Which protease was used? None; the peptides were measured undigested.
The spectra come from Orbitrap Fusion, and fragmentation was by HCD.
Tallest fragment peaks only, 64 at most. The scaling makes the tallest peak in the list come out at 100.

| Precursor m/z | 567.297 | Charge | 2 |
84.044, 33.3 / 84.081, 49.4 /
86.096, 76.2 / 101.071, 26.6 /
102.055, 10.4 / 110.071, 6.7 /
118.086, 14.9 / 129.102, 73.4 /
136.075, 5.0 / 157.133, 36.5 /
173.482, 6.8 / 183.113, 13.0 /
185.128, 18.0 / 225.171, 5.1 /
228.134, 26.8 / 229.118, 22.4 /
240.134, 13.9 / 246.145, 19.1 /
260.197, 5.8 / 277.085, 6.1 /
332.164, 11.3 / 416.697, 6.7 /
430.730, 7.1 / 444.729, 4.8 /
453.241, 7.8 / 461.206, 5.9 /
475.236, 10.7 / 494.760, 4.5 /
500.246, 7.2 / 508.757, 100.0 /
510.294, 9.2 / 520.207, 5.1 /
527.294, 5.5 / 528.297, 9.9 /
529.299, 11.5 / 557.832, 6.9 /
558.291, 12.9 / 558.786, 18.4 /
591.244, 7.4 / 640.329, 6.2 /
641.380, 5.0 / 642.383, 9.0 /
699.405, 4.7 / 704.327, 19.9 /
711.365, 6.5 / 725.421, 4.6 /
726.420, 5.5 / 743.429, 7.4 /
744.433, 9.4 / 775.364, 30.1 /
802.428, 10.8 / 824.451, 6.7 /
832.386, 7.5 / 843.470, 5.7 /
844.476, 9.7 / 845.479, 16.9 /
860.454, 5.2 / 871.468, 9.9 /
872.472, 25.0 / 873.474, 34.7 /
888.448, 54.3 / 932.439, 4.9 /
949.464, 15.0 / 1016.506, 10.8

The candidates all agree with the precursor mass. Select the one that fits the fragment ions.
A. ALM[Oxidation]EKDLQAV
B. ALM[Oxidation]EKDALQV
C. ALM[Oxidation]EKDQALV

Option B. Matching b and y ions: 10 for A, 14 for B and 12 for C.

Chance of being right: 99%
Labelled peaks:
immonium E-H2O: 84.044
immonium K-NH3: 84.081
immonium L/I: 86.096
immonium Q: 101.071
immonium E: 102.055
y1: 118.086
a2: 157.133
b2: 185.128
y2-H2O: 228.134
y2-NH3: 229.118
y2: 246.145
internal-M[Oxidation]E: 277.085
b3: 332.164
b8++: 444.729
b4: 461.206
y8++: 475.236
b9-NH3++: 500.246
b9++: 508.757
internal-M[Oxidation]EKD: 520.207
parent-H2O++: 558.291
parent-NH3++: 558.786
b6-CH4SO: 640.329
b6: 704.327
b7-CH4SO: 711.365
b7: 775.364
y7: 802.428
b8-CH4SO: 824.451
a8: 860.454
b8: 888.448
y8-NH3: 932.439
y8: 949.464
b9: 1016.506